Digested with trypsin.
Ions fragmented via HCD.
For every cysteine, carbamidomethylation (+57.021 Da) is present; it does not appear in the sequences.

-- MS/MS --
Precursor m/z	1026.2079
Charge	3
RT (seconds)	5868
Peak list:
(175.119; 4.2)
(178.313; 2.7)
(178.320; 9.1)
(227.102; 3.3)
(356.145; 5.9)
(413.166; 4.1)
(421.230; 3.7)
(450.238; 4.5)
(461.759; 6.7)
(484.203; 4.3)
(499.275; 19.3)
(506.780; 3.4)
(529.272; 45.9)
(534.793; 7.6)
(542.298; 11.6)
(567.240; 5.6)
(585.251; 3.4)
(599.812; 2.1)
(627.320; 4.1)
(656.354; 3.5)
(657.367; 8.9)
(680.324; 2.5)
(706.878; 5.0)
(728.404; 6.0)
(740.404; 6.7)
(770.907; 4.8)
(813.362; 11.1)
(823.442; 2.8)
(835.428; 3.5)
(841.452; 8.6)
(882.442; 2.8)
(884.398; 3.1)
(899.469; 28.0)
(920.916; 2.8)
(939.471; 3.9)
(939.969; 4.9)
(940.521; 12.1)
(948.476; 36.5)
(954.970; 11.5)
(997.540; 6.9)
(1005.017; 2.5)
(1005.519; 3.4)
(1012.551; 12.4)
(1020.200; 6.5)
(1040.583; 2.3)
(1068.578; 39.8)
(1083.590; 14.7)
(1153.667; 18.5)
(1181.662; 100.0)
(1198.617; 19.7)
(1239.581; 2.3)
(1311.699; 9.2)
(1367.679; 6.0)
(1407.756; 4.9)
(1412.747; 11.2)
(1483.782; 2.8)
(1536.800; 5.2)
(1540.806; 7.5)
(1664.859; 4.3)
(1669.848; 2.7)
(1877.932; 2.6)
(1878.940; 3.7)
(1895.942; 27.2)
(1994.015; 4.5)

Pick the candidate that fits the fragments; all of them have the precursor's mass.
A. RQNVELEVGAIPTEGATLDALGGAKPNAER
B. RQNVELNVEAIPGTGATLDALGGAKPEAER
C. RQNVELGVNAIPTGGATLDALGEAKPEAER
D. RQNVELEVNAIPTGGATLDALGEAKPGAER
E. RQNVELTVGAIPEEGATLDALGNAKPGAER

E; RQNVELTVGAIPEEGATLDALGNAKPGAER. For the b and y ions, the match counts are 24 for A, 3 for B, 3 for C, 6 for D and 38 for E.

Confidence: firm
Annotated peaks: [(175.12, "y1"), (529.27, "y5"), (657.37, "y6"), (728.40, "y7"), (899.47, "y9"), (450.24, "y9++"), (1012.55, "y10"), (506.78, "y10++"), (1083.59, "y11"), (542.30, "y11++"), (1198.62, "y12"), (599.81, "y12++"), (1311.70, "y13"), (656.35, "y13++"), (1412.75, "y14"), (706.88, "y14++"), (1483.78, "y15"), (1540.81, "y16"), (770.91, "y16++"), (1669.85, "y17"), (835.43, "y17++"), (1895.94, "y19"), (948.48, "y19++"), (1005.02, "y20++"), (627.32, "b5"), (740.40, "b6"), (841.45, "b7"), (421.23, "b7++"), (940.52, "b8"), (997.54, "b9"), (499.28, "b9++"), (1068.58, "b10"), (534.79, "b10++"), (1181.66, "b11"), (1407.76, "b13"), (1536.80, "b14"), (1664.86, "b16"), (1994.02, "b19"), (882.44, "y9-NH3"), (1877.93, "y19-H2O"), (939.47, "y19-H2O++"), (939.97, "y19-NH3++"), (823.44, "b7-H2O"), (461.76, "b8-H2O++"), (1040.58, "a10"), (1153.67, "a11"), (1020.20, "precursor-H2O+++"), (227.10, "int PE"), (356.15, "int PEE"), (413.17, "int PEEG"), (484.20, "int PEEGA"), (585.25, "int PEEGAT"), (1005.52, "y20++ isotope"), (1878.94, "y19-H2O isotope")]